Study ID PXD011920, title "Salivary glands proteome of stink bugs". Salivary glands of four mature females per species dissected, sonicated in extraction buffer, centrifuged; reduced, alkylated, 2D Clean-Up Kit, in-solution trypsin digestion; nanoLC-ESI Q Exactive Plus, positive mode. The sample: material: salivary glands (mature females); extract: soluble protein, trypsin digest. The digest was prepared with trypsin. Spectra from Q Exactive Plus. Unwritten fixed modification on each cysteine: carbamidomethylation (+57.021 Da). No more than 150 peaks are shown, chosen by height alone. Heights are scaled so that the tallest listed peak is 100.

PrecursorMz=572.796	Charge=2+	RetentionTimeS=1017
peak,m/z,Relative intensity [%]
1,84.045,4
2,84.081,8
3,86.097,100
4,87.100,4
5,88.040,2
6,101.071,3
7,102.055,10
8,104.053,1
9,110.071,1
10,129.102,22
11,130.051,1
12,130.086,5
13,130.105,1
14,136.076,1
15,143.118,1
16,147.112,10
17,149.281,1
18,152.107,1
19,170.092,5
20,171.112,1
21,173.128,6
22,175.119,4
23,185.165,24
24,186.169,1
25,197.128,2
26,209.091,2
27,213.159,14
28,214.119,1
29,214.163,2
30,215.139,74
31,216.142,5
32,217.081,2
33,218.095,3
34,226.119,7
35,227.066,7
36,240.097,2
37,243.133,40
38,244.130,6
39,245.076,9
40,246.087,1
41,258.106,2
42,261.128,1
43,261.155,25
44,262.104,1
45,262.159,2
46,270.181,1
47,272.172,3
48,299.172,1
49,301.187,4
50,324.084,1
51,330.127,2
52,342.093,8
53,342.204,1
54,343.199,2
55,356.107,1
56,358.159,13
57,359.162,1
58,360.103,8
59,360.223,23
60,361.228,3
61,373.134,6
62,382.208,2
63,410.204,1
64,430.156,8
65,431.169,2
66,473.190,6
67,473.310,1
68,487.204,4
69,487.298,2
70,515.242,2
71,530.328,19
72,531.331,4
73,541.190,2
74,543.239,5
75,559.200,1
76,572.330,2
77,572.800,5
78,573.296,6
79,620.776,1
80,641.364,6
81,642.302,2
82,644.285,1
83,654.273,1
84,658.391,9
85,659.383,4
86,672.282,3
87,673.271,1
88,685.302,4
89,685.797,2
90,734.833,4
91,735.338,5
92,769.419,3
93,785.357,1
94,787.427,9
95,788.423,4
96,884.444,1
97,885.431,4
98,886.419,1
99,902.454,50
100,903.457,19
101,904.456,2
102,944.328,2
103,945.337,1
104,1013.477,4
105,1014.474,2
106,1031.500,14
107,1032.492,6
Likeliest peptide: LEDEQGIVNK
Est. probability: 99%
Competing matches: none close
Calculated mass: 1143.5772 Da
Intensity explained: 82%
Bond coverage: 9 of 9
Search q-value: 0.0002
Measured neutral mass: 1143.577 Da
Peak identities: 86.097 -> immonium L/I, 215.139 -> a2, 902.454 -> y8, 243.133 -> b2, 261.155 -> y2, 185.165 -> internal IV-CO, 360.223 -> y3, 129.102 -> y1-H2O, 903.457 -> y8 M+1, 530.328 -> y5, 1031.500 -> y9, 213.159 -> internal IV, 358.159 -> b3, 147.112 -> y1, 102.055 -> immonium E, 787.427 -> y7, 245.076 -> internal ED, 658.391 -> y6, 430.156 -> internal DEQG, 84.081 -> immonium K-NH3, 227.066 -> internal ED-H2O, 641.364 -> y6-NH3, 373.134 -> internal DEQ, 244.130 -> y2-NH3, 216.142 -> a2 M+1, 130.086 -> y1-NH3, 885.431 -> y8-NH3, 531.331 -> y5 M+1, 788.423 -> y7 M+1, 1013.477 -> y9-H2O, 84.045 -> immonium E-H2O, 87.100 -> immonium L/I M+1, 487.204 -> b4, 769.419 -> y7-H2O, 672.282 -> b6, 101.071 -> immonium Q, 361.228 -> y3 M+1, 262.159 -> y2 M+1, 88.040 -> immonium D, 240.097 -> internal EQ-H2O, 1014.474 -> y9-H2O M+1, 904.456 -> y8 M+2, 217.081 -> internal ED-CO, 258.106 -> internal EQ, 343.199 -> y3-NH3, 214.163 -> internal IV M+1, 654.273 -> b6-H2O, 186.169 -> internal IV-CO M+1, 473.310 -> y4, 884.444 -> b8, 214.119 -> internal VN, 270.181 -> internal GIV, 785.357 -> b7, 299.172 -> internal QGI, 359.162 -> b3 M+1, 644.285 -> a6, 171.112 -> internal GI, 143.118 -> internal GI-CO, 130.105 -> y1-H2O M+1